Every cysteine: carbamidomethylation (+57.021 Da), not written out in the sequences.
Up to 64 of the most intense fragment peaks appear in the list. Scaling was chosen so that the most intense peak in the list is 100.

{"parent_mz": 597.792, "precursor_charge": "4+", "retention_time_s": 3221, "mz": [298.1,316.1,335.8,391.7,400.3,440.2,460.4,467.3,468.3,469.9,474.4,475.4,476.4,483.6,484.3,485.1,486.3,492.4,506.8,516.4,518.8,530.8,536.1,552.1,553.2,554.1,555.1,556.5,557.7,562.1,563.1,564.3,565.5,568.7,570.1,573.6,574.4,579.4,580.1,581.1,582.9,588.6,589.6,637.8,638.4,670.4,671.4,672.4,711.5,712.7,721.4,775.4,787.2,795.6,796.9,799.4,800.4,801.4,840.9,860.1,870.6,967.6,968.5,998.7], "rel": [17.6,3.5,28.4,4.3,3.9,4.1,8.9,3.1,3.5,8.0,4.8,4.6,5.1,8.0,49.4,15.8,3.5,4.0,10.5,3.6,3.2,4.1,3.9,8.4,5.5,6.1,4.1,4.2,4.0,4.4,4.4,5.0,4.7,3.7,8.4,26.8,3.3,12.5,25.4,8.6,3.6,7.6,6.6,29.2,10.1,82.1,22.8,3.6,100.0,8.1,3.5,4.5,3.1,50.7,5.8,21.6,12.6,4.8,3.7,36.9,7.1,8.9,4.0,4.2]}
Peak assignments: y6 2+ = 335.8, y4 = 460.4, y9 2+ = 484.3, b10 2+ = 637.8, y6 = 670.4, y6 isotope = 671.4, b11 2+ = 711.5, b13 2+ = 795.6, y7 = 799.4, y7 isotope = 800.4, b14 2+ = 860.1, y8 = 870.6, y9 = 967.6, y9 isotope = 968.5
Likeliest peptide: DSYQRHETEQFPAEPLELAK, probability 0.90
PTMs: none
Matched intensity: 59%
From protein: Transcription elongation factor SPT6 (SUPT6H, Q7KZ85)
Measured neutral mass: 2387.139 Da

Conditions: Sample origin: Homo sapiens. Proteins co-purifying with affinity-purified constructs from nucleosome/chromatin fractions of HEK293T cells were identified by mass spectrometry. The sample: strain: HEK293T; material: nucleosome/chromatin fraction; extract: affinity purification. The peptides result from digestion with trypsin. Fragments were measured at unit resolution, so match them within 0.5 m/z.